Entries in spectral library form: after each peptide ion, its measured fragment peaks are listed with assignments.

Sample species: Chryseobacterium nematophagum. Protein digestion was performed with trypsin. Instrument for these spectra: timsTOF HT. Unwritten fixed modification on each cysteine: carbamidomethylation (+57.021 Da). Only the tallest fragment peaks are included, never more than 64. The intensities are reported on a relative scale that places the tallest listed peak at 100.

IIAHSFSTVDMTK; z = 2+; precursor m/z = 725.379
248.160 1 y2
379.201 2 y3
407.280 3
435.273 2 b4
435.280 2
494.229 3 y4
522.302 3 b5
593.295 1 y5
603.777 1 y11-NH3++
651.358 1 b6-H2O
669.370 2 b6
756.405 2 b7
774.341 3
781.373 5 y7
821.423 1
827.363 1
839.439 2 b8-H2O
845.383 2
857.458 1 b8
928.445 8 y8
956.527 1 b9
976.422 1
997.468 1 y9-H2O
1015.478 11 y9
1071.548 9 b10
1134.529 5 y10-H2O
1152.538 25 y10
1187.555 1
1202.589 1 b11
1203.595 1 b11 isotope
1205.562 8 y11-H2O
1205.567 1
1223.569 6 y11
1223.576 20
1302.632 1
1303.630 2 b12
1318.649 1 y12-H2O
1336.661 9 y12
1431.734 12
1448.790 1
1449.745 100 precursor
1450.663 1
Confidence: secure